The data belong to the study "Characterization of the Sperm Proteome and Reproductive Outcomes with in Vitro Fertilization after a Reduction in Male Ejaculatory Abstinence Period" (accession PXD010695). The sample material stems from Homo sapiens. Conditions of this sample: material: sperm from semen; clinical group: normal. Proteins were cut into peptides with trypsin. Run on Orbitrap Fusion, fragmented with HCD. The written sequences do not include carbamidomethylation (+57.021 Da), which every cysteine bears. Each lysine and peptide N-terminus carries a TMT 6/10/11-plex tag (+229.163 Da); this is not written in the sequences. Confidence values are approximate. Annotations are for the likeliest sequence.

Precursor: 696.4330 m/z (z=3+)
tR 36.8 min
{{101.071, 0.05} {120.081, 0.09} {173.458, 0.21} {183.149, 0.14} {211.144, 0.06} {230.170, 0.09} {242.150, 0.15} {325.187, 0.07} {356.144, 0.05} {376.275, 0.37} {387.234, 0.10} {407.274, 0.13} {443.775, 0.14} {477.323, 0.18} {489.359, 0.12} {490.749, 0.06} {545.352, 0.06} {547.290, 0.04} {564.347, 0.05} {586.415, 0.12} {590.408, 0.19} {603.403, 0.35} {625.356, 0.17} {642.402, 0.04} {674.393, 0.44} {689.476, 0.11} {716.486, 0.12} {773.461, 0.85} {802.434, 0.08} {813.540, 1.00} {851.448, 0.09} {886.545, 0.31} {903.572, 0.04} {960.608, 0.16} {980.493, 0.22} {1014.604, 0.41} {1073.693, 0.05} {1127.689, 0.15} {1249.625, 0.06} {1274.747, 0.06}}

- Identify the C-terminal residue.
  That is lysine (K).

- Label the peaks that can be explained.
  imm. Q (101.071); imm. F (120.081); internal PI-CO (183.149); internal PI (211.144); tag ion (230.170); internal LQ (242.150); internal PIN (325.187); y1 (376.275); y5++ (407.274); y2 (489.359); b3 (545.352); y3 (603.403); b4 (674.393); y4 (716.486); b5 (773.461); y5 (813.540); b6 (886.545); y6 (960.608); b7 (1014.604); y7 (1073.693); b8 (1127.689); b9 (1274.747)

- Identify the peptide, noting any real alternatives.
  TTLEVLQLFPINIK
P(correct): 99%
Not ruled out: nothing close
Likely interfering peptide: TFFPEEISSMVLTK, 3+, precursor 696.39. Ions: y2 (477.323); y3 (590.408); b3 (625.356); y4 (689.476); b5 (851.448); b6 (980.493)